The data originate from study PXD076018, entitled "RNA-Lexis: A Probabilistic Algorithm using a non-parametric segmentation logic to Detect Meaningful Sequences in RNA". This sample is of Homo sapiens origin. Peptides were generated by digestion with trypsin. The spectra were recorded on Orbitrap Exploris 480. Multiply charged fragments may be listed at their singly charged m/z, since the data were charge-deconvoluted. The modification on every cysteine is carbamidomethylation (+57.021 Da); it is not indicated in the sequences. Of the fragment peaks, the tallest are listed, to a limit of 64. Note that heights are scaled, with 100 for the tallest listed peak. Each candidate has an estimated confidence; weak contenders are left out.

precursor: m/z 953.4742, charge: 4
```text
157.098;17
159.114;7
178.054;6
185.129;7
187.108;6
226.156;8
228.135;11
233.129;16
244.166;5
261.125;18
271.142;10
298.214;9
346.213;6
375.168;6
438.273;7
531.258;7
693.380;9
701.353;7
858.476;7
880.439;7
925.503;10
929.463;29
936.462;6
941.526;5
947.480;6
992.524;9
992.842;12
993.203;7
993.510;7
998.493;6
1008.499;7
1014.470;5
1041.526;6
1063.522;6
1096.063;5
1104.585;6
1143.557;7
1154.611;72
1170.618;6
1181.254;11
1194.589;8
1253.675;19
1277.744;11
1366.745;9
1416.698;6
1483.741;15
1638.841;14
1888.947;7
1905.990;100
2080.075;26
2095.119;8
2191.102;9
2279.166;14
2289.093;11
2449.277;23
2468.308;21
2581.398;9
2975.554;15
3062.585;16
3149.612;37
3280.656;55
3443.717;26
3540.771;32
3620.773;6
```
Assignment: (carb)-INPYMSSPCHIEMILTEKEQIVPKPEEEVAQK, low, 40%
Fragment ions: 346.213 = y3 | 929.463 = y8 | 1154.611 = y10 | 1253.675 = y11 | 2095.119 = y18 | 2468.308 = y21 | 2581.398 = y22 | 2975.554 = y25 | 992.524 = y25^3 | 3062.585 = y26 | 3149.612 = y27 | 3280.656 = y28 | 3443.717 = y29 | 3540.771 = y30 | 157.098 = b1 | 271.142 = b2 | 531.258 = b4 | 226.156 = PK internal | 233.129 = PY-CO internal | 261.125 = PY internal | 375.168 = NPY internal | 438.273 = QIVP internal